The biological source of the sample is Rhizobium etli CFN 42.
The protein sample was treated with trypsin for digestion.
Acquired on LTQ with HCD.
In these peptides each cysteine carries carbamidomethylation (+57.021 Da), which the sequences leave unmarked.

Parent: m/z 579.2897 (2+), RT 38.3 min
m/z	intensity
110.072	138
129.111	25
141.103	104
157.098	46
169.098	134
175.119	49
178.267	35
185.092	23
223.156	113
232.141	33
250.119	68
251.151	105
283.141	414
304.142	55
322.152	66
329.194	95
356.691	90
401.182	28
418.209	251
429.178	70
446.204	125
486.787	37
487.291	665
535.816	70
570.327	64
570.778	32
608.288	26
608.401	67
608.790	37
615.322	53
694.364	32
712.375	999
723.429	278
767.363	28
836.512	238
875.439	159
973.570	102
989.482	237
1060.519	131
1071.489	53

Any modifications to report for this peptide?
No.

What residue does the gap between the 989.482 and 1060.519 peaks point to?
With a residue mass of 71.037, alanine (A) matches the gap of 71.037.

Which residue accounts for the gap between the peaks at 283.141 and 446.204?
The gap equals 163.063 and corresponds to tyrosine (Y), which has a residue mass of 163.063.

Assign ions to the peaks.
141.103 = a2; 169.098 = b2; 175.119 = y1; 232.141 = y2; 283.141 = b3; 329.194 = y3; 356.691 = y7^2; 418.209 = a4; 429.178 = b4-NH3; 446.204 = b4; 570.778 = p-NH3^2; 615.322 = y6; 694.364 = y7-H2O; 712.375 = y7; 875.439 = y8; 989.482 = y9; 1060.519 = y10

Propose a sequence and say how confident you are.
PANYPQGTPGR [firm]

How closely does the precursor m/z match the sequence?
Referenced to the computed m/z of 579.2885, the error is +2.0 ppm.